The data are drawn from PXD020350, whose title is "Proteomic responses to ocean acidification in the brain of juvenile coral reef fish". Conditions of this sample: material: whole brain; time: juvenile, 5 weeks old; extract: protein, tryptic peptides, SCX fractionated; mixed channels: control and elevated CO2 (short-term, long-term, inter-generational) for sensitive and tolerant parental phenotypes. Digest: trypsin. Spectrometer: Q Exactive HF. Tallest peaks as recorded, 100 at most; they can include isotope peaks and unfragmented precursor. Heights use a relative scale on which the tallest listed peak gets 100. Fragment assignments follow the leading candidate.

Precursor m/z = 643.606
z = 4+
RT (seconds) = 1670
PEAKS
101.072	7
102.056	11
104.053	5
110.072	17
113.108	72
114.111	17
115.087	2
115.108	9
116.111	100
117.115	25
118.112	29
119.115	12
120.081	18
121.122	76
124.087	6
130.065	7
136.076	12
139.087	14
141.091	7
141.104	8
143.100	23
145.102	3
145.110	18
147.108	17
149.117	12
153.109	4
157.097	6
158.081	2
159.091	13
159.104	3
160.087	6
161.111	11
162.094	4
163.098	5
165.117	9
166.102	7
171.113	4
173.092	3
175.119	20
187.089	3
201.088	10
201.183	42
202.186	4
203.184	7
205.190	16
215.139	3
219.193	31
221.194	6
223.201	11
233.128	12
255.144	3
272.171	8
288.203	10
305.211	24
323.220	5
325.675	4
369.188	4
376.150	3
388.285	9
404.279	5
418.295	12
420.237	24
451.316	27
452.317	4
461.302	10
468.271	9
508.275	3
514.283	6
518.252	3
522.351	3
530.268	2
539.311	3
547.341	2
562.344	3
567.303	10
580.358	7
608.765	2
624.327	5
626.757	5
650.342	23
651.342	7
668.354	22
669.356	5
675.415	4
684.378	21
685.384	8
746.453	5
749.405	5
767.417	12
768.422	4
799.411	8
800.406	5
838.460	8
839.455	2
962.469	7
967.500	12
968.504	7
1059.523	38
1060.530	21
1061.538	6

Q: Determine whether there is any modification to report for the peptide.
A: Yes, list an iTRAQ 8-plex tag on the N-terminus and an iTRAQ 8-plex tag on K8.

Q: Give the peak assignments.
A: 116.11 (tag reporter), 121.12 (tag reporter), 113.11 (tag reporter), 1059.52 (y9+), 118.11 (tag reporter), 117.12 (tag reporter), 305.21 (intact tag), 420.24 (b1+), 650.34 (b3-H2O+), 668.35 (b3+), 684.38 (y6+), 1060.53 (y9+ isotope), 175.12 (y1+), 114.11 (tag reporter), 767.42 (b4+), 967.50 (b6+), 119.12 (tag reporter), 136.08 (Imm-Y), 102.06 (Imm-E), 567.30 (b2+), 115.11 (tag reporter), 272.17 (y2+), 799.41 (y7+), 685.38 (y6+ isotope), 838.46 (b5+), 101.07 (Imm-Q), 968.50 (b6+ isotope), 651.34 (b3-H2O+ isotope), 962.47 (y8+), 1061.54 (y9+ 2nd isotope), 749.41 (b4-H2O+), 669.36 (b3+ isotope), 768.42 (b4+ isotope), 369.19 (y3-NH3+), 539.31 (a2+), 376.15 (internal-PYD), 255.14 (y2-NH3+), 530.27 (y9++)

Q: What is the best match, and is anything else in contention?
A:
1) (+304.21)-DFTVAELK(+304.21)PYDGLQNPR (confidence 99%)

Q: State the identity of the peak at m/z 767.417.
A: The annotation at m/z 767.417 is b4+, which stands for the first 4 residues (DFTV), charge 1+.

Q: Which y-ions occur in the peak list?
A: y1, y2, y6, y7, y8 and y9.